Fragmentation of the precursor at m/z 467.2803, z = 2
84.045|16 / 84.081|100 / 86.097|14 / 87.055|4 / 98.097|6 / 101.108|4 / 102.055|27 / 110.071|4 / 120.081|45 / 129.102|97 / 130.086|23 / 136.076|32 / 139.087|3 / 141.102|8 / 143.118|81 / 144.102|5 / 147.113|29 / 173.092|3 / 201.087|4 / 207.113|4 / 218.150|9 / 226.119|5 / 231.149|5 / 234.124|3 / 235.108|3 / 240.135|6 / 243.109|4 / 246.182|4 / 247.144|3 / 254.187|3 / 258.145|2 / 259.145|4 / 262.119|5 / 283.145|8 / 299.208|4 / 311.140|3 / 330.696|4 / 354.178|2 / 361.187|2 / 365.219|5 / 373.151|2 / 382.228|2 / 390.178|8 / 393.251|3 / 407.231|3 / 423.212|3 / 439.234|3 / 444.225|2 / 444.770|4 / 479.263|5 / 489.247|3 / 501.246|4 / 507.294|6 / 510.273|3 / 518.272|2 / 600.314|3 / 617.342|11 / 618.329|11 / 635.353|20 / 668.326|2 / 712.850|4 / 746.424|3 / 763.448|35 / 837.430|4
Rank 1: no confident match
Precursor neutral mass: 932.546 Da

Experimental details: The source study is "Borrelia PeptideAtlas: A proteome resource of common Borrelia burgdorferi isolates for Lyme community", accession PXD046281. Sample origin: Borreliella burgdorferi. Sample conditions: run type: fraction series; strain: B31-5A4; extract: total proteome, high pH reversed-phase fractionation; fraction: fraction 11.